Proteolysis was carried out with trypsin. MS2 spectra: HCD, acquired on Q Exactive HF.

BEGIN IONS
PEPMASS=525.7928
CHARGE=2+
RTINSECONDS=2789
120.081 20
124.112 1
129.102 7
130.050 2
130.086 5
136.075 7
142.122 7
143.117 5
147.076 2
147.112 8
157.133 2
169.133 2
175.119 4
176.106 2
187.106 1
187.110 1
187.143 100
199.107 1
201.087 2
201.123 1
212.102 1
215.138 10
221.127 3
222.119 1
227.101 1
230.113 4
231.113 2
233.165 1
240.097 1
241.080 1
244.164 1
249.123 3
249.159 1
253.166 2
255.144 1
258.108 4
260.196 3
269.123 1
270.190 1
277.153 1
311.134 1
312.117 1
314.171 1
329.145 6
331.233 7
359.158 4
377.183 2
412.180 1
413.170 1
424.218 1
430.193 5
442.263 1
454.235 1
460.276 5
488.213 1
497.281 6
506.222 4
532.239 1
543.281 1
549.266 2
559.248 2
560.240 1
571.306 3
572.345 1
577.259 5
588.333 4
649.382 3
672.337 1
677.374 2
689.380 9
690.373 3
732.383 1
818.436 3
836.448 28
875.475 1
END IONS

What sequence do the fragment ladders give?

The neutral mass calculated from the precursor m/z 525.7928 and charge 2+ is 1049.571 Da.

Reading the y ions from the C-terminus, with water plus a proton (19.018) as the start:
y1 147.112: +128.094 = K
y2 260.196: +113.084 = L/I
y3 331.233: +71.037 = A
y4 460.276: +129.043 = E
y5 588.333: +128.057 = Q
y6 689.380: +101.047 = T
y7 836.448: +147.068 = F
Intact peptide (MH+) less the final y ion: 214.13 = tentatively L/I + T, order unknown

Result: <214.13>FTQEALK, incomplete where a mass is shown. Each L may be isoleucine.

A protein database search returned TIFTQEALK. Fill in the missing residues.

Gap 214.13 -> TI (214.132)
The peptide's calculated mass is 1049.576 Da.

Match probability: 0.99
Peak annotations: a2 187.14 | y7 836.45 | imm F 120.08 | b2 215.14 | y6 689.38 | y1 147.11 | y3 331.23 | y1-H2O 129.10 | QEA internal 329.15 | y4 460.28 | TQEA internal 430.19 | y1-NH3 130.09 | QE internal 258.11 | FTQE internal 506.22 | y5 588.33 | TQ internal 230.11 | y2 260.20 | FT-CO internal 221.13 | y5-NH3 571.31 | y7-H2O 818.44 | FT internal 249.12 | FT-H2O internal 231.11 | FTQ internal 377.18 | EA internal 201.09 | TQ-H2O internal 212.10 | QE-H2O internal 240.10 | y4-H2O 442.26 | QEA-H2O internal 311.13 | EAL internal 314.17